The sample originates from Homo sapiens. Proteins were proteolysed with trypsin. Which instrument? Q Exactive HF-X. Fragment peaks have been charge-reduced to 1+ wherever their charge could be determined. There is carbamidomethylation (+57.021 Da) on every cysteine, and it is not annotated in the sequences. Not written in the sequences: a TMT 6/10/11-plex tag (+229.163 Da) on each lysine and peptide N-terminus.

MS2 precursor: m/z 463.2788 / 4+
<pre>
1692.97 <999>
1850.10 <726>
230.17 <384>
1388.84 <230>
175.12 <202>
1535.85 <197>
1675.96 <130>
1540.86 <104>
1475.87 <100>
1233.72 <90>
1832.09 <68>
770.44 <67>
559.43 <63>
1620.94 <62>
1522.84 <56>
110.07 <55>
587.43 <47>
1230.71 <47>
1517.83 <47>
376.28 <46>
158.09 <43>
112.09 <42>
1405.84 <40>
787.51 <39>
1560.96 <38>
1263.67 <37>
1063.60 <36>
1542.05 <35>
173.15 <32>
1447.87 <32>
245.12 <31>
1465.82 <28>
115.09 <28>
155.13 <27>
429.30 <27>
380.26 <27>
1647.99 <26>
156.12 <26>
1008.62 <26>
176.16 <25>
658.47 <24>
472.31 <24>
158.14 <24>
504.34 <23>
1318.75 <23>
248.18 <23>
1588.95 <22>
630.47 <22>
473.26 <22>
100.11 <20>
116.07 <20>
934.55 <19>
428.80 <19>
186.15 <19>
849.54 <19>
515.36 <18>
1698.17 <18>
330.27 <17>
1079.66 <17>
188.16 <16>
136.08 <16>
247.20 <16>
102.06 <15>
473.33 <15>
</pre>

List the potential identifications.
KAEEKDSLSR
Confidence in the match: almost certain

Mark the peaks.
precursor: 1850.10
whole tag: 230.17
b6: 1388.84
y1: 175.12
b7: 1475.87
a1: 559.43
b1: 587.43
y1-17: 158.09
immonium R-17: 112.09
b3: 787.51
a8: 1560.96
y9: 1263.67
y7: 1063.60
a7: 1447.87
y2-17: 245.12
b2: 658.47
b8: 1588.95
a2: 630.47
y6: 934.55
immonium E: 102.06

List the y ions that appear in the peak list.
y1, y6, y7 and y9.

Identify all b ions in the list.
b1, b2, b3, b6, b7 and b8.